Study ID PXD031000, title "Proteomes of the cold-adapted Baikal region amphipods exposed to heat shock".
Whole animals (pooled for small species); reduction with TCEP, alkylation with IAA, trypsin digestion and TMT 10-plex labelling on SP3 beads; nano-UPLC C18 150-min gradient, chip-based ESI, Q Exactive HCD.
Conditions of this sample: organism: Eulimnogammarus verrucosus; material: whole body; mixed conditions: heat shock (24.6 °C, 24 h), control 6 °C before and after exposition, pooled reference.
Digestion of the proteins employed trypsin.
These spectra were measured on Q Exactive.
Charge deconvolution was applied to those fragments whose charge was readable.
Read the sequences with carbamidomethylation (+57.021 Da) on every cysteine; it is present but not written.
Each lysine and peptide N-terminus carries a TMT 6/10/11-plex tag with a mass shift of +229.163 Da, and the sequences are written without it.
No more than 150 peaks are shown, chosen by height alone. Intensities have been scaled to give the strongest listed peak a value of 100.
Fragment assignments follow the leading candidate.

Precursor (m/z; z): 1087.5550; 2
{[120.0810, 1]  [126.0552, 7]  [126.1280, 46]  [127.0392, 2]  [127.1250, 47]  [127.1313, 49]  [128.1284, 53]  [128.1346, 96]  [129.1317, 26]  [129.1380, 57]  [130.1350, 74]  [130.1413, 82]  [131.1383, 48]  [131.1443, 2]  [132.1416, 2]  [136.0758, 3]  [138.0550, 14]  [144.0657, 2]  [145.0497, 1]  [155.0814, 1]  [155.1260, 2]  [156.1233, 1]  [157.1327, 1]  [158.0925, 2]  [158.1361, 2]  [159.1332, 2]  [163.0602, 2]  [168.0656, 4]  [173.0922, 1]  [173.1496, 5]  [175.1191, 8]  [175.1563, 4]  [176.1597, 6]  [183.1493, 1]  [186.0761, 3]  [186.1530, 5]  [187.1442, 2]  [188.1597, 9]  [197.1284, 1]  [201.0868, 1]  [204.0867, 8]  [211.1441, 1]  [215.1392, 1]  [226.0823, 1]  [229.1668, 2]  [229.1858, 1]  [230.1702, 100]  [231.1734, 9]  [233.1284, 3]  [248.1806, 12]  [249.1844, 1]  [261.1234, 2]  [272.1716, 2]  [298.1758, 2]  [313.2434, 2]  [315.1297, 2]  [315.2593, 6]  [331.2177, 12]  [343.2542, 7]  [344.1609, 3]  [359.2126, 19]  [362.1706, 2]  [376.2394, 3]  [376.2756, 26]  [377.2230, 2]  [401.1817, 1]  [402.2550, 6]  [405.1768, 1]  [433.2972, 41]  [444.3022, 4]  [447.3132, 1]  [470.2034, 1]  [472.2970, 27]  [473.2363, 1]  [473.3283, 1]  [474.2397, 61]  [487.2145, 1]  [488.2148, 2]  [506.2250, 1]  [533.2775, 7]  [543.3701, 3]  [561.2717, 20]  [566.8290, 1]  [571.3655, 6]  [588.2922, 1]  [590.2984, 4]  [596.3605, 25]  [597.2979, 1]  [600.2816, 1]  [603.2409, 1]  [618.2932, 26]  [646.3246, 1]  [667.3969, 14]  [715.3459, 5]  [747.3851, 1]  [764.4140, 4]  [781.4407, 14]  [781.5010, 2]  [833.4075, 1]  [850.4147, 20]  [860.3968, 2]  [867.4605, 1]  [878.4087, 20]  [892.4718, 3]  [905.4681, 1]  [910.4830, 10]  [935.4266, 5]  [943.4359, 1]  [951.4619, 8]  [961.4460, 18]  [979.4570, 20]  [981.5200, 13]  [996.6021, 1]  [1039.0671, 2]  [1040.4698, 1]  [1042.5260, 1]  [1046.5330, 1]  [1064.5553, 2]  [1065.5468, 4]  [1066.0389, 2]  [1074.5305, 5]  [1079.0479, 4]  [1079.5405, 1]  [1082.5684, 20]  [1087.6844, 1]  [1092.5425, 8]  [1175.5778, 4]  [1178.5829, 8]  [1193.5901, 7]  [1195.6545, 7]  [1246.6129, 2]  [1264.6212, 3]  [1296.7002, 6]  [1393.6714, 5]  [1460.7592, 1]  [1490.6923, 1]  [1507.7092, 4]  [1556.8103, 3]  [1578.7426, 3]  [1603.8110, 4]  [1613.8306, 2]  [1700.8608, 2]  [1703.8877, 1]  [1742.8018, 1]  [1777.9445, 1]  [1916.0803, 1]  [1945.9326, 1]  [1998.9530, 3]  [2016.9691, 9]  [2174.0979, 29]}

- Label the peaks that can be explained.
  376.2756 is y1 +K, 433.2972 is y2 +G, 596.3605 is y3 +Y, 667.3969 is y4 +A, 781.4407 is y5 +N, 910.4830 is y6 +E, 981.5200 is y7 +A, 1082.5684 is y8 +T, 1195.6545 is y9 +I, 1296.7002 is y10 +T, 1556.8103 is y12 +PY, 1613.8306 is y13 +G, 1700.8608 is y14 +S, 359.2126 is b1 +E, 474.2397 is b2 +D, 561.2717 is b3 +S, 618.2932 is b4 +G, 715.3459 is b5 +P, 878.4087 is b6 +Y, 979.4570 is b7 +T, 1092.5425 is b8 +I, 1193.5901 is b9 +T, 1264.6212 is b10 +A, 1393.6714 is b11 +E, 1507.7092 is b12 +N, 1578.7426 is b13 +A, 764.4140 is y5-NH3, 892.4718 is y6-H2O, 1064.5553 is y8-H2O, 1065.5468 is y8-NH3, 600.2816 is b4-H2O, 860.3968 is b6-H2O, 961.4460 is b7-H2O, 1074.5305 is b8-H2O, 1175.5778 is b9-H2O, 1246.6129 is b10-H2O, 1490.6923 is b12-NH3, 331.2177 is a1, 533.2775 is a3, 590.2984 is a4, 850.4147 is a6, 951.4619 is a7, 1079.0479 is parent-NH3++, 2174.0979 is parent, 155.0814 is internal GP, 173.0922 is internal TA, 187.1442 is internal TI-CO, 197.1284 is internal TI-H2O, 201.0868 is internal AE, 215.1392 is internal TI, 233.1284 is internal PY-CO, 261.1234 is internal PY, 315.1297 is internal AEN, 344.1609 is internal PYT-H2O, 362.1706 is internal PYT, 405.1768 is internal SGPY, 136.0758 is Imm-Y, 230.1702 is whole tag, 126.1280 is reporter ion, 127.1250 is reporter ion, 127.1313 is reporter ion, 128.1284 is reporter ion, 128.1346 is reporter ion, 129.1317 is reporter ion, 129.1380 is reporter ion, 130.1350 is reporter ion, 130.1413 is reporter ion, 131.1383 is reporter ion, 131.1443 is reporter ion, 132.1416 is reporter ion 13C, 231.1734 is whole tag 13C, 1079.5405 is parent-NH3++ 13C

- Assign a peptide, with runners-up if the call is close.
  EDSGPYTITAENAYGK
Probability correct: 99%
Close rivals: -

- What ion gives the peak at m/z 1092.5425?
  It is b8 at m/z 1092.5425: the first 8 residues (EDSGPYTI), charge 1+.

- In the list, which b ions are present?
  b1, b2, b3, b4, b5, b6, b7, b8, b9, b10, b11, b12 and b13.

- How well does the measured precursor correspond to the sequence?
  Calculated m/z 1087.5545 implies an error of +0.4 ppm.